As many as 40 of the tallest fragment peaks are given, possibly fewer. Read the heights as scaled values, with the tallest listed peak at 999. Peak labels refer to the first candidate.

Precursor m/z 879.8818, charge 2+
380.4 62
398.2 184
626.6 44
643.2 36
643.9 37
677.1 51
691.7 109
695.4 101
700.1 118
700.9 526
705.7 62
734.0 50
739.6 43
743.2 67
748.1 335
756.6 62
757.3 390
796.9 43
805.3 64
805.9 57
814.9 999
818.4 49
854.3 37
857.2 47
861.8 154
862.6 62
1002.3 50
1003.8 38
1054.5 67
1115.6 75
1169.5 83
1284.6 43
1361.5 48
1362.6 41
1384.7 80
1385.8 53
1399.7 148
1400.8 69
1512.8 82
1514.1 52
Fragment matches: 1361.5 (y12), 398.2 (b4), 695.4 (b7 +PAE), 1054.5 (b10 +DDE), 1169.5 (b11 +D), 1284.6 (b12 +D), 1399.7 (b13 +D), 700.1 (b13²⁺), 1512.8 (b14 +I), 757.3 (b14²⁺), 380.4 (b4-H2O), 748.1 (b14-H2O²⁺), 1362.6 (y12 13C), 1400.8 (b13 13C)
Plausible peptides:
* KPATPAEDDEDDDIDL: 0.90
Modifications: none
Calculated monoisotopic mass: 1757.7479 Da
Mass error: +0.6 ppm
Explained intensity: 38%
Bond coverage: 7 of 15
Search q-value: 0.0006
Source protein: Elongation factor 1-delta (EEF1D, P29692)
Residues: 144-159
Observed mass: 1757.749 Da
Residues whose order the peaks leave open: K1-T4, P5-E7, D8-E10, D15-L16

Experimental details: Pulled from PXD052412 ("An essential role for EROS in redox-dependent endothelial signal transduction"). The sample was taken from Homo sapiens. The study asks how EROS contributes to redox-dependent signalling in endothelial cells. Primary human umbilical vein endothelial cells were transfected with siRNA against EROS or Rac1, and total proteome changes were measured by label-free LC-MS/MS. Experimental condition: strain: HUVEC; material: cells. Protein cleavage by trypsin. The peptide ions were fragmented by CID; the mass spectrometer was LTQ Orbitrap Elite. Expect fragment mass errors of up to 0.5 m/z.